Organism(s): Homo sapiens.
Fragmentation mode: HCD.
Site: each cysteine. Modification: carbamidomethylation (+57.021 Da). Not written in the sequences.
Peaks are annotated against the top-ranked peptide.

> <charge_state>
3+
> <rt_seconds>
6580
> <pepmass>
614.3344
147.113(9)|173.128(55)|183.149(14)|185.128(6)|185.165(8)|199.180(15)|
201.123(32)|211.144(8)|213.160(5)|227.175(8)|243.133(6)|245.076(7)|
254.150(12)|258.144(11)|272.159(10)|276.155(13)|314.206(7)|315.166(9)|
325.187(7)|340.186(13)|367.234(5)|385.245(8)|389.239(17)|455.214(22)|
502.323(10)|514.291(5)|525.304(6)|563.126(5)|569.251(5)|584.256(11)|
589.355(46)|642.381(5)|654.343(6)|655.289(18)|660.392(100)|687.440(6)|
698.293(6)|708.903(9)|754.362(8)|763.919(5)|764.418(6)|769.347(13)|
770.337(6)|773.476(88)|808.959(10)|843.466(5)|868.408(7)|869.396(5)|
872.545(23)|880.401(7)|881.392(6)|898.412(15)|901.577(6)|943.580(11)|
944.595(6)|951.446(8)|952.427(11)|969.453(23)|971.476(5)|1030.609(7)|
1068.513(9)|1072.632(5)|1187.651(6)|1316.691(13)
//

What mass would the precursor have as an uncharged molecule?
(m/z − 1.00728) × 3 = 1839.981 Da.

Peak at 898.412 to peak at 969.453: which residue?
Peak-to-peak difference 71.041; matches alanine (A), residue mass 71.037.

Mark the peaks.
147.113 [y1 +K], 276.155 [y2 +E], 389.239 [y3 +L], 502.323 [y4 +L], 589.355 [y5 +S], 660.392 [y6 +A], 773.476 [y7 +I], 872.545 [y8 +V], 943.580 [y9 +A], 1072.632 [y10 +E], 1187.651 [y11 +D], 1316.691 [y12 +E], 763.919 [y14(2+) +PI], 201.123 [b2 +SL], 315.166 [b3 +N], 525.304 [b5 +PI], 654.343 [b6 +E], 898.412 [b8 +DE], 969.453 [b9 +A], 1068.513 [b10 +V], 258.144 [y2-18], 642.381 [y6-18], 880.401 [b8-18], 881.392 [b8-17], 951.446 [b9-18], 952.427 [b9-17], 173.128 [a2], 183.149 [int(PI-28)], 185.128 [int(IA)], 185.165 [int(VI-28)], 199.180 [int(LL-28)], 211.144 [int(PI)], 213.160 [int(VI)], 227.175 [int(LL)], 243.133 [int(IE)], 245.076 [int(ED)], 254.150 [int(IAS-18)], 272.159 [int(IAS)], 314.206 [int(SLL)], 325.187 [int(LNP)], 340.186 [int(PIE)], 385.245 [int(IASL)], 455.214 [int(PIED)], 584.256 [int(PIEDE)], 655.289 [int(PIEDEA)], 764.418 [y14(2+)+i]

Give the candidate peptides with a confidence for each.
SLNPIEDEAVIASLLEK - near certain, 99%

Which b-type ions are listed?
b2, b3, b5, b6, b8, b9 and b10.

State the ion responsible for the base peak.
It is y6 at m/z 660.392: the last 6 residues (ASLLEK), charge 1+.